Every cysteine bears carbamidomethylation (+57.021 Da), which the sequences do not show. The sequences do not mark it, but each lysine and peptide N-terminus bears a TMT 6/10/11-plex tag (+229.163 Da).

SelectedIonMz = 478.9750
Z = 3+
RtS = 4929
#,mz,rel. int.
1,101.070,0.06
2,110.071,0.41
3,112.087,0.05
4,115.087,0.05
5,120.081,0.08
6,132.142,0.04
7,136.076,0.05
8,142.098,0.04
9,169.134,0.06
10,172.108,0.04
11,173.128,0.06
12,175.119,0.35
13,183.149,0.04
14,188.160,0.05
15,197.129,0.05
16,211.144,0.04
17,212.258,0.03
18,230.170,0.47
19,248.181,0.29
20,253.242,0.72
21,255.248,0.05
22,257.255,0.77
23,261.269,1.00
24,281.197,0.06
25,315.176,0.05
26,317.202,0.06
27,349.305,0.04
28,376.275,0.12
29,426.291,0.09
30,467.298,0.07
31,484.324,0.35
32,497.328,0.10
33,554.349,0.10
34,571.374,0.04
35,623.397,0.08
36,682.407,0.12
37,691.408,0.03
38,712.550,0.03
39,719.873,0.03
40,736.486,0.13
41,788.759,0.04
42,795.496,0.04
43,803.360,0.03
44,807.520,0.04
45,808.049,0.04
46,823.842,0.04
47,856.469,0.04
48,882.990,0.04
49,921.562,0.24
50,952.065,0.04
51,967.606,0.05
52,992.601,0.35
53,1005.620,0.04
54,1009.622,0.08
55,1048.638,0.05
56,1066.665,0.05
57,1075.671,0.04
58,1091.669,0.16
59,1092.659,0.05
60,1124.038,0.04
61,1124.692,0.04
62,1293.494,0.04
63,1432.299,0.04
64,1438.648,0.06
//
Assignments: 175.119 = y(1) +R, 484.324 = y(4) +PIV, 1009.622 = y(9), 426.291 = b(2) +PV, 497.328 = b(3) +A, 554.349 = b(4) +G, 682.407 = b(5) +Q, 795.496 = b(6) +L, 1048.638 = b(8) +RP, 467.298 = y(4)-NH3, 623.397 = y(5)-NH3, 736.486 = y(6)-NH3, 921.562 = y(8)-NH3, 992.601 = y(9)-NH3, 1091.669 = y(10)-NH3, 101.070 = imm. Q, 112.087 = imm. R-NH3, 230.170 = intact tag
Best hit: PVAGQLRPIVR (confident)
Molecular formula: C62[13C]4H116N19[15N]O15
Precursor mass error: -0.1 ppm
Bond coverage: 8 of 10
Taxon: Mytilus galloprovincialis
Precursor neutral mass: 1433.903 Da
Order taken from the database: P1-V2, I9-V10

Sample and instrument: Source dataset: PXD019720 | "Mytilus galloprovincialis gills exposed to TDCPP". Source organism: Mytilus galloprovincialis. Experimental condition: run type: fraction series; material: gills; mixed conditions: control, solvent control (acetone) and TDCPP 10 µg/L at 7 and 28 days; extract: high pH reversed-phase peptide fraction; fraction: fraction 8. enzyme=trypsin. Run on LTQ Orbitrap Elite.